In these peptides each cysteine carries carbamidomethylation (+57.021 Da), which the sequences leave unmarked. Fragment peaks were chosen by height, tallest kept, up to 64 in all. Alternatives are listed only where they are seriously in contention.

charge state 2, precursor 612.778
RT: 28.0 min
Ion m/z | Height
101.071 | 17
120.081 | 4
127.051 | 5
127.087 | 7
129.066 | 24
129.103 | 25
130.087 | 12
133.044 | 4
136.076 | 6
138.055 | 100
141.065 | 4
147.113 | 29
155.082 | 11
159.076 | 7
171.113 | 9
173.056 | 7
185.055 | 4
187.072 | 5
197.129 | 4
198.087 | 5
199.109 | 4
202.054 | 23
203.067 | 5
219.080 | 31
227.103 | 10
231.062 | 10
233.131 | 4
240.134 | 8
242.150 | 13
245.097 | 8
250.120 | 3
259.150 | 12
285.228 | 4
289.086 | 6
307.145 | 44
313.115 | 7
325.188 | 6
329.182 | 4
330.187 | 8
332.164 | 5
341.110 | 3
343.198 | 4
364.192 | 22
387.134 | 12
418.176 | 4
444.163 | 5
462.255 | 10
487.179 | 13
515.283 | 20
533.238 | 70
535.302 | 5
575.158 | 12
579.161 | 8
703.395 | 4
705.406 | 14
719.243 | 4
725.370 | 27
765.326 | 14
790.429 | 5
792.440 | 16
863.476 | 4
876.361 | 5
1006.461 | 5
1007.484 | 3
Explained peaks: 101.071 imm(Q), 129.103 y1-H2O, 130.087 y1-NH3, 133.044 imm(C(cam)), 147.113 y1, 155.082 b2-CH4SO, 219.080 b2, 307.145 y2, 325.188 internal LQT-H2O, 332.164 b3, 343.198 internal LQT, 387.134 internal PEC, 418.176 y3-H2O, 533.238 y4, 725.370 b7-CH4SO, 765.326 y6, 876.361 y7-NH3, 1006.461 y8
Proposed peptide: AM[+15.9949]LQTMPECK (confidence 99%)
Modified residues: oxidation on M2 | Chemical formula: C49H85N13O17S3 | Theoretical neutral mass: 1223.5349 Da | Backbone bonds with an ion: 6 of 9 | From protein: Small ribosomal subunit protein uS3 (rpsC, A0AA87NNQ9) | Position in protein: 41-50 | Measured neutral mass: 1223.541 Da

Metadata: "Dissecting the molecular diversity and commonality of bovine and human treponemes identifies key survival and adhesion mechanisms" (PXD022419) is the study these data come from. Sample details: material: cell pellet. Proteins were proteolysed with trypsin. Measured on Q Exactive.